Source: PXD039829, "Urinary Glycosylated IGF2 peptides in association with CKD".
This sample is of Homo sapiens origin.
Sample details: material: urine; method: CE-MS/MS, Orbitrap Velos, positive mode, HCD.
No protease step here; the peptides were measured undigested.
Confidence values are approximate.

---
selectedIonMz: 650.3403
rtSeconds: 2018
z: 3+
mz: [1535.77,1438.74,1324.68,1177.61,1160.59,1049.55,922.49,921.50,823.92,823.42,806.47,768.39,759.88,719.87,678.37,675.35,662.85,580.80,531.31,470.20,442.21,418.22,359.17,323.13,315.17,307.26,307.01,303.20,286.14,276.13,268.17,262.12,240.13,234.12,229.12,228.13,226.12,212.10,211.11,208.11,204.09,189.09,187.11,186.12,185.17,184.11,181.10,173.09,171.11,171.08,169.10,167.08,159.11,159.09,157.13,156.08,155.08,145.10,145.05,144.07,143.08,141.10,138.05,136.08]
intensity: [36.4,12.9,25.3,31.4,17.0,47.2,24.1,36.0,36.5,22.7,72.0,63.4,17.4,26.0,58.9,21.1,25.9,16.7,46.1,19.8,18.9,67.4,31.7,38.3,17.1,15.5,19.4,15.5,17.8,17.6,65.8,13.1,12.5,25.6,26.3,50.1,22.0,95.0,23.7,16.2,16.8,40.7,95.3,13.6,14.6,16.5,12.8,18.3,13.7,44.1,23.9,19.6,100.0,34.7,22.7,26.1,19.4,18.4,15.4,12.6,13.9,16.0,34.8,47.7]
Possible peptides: {"VSVQPNFQQDKFLGRW": 0.99}
Modified residues: none; Calculated mass: 1947.9955 Da; Precursor error: +1.8 ppm; Intensity explained: 64%; Bonds covered: 11 of 15; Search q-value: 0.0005
Peak labels: 159.09 [immonium W], 159.11 [a2], 169.10 [b2-H2O], 171.11 [internal LG], 184.11 [internal PN-CO], 187.11 [b2], 212.10 [internal PN], 226.12 [internal QP], 228.13 [internal VQ], 234.12 [internal NF-CO], 262.12 [internal NF], 268.17 [b3-H2O], 276.13 [internal FQ], 315.17 [internal SVQ], 359.17 [internal PNF], 418.22 [y3], 531.31 [y4], 662.85 [y10++], 678.37 [y5], 719.87 [y11++], 759.88 [y12-NH3++], 768.39 [y12++], 806.47 [y6], 823.42 [y13-H2O++], 823.92 [y13-H2O++ isotope], 921.50 [y7], 1049.55 [y8], 1160.59 [y9-NH3], 1177.61 [y9], 1324.68 [y10], 1535.77 [y12]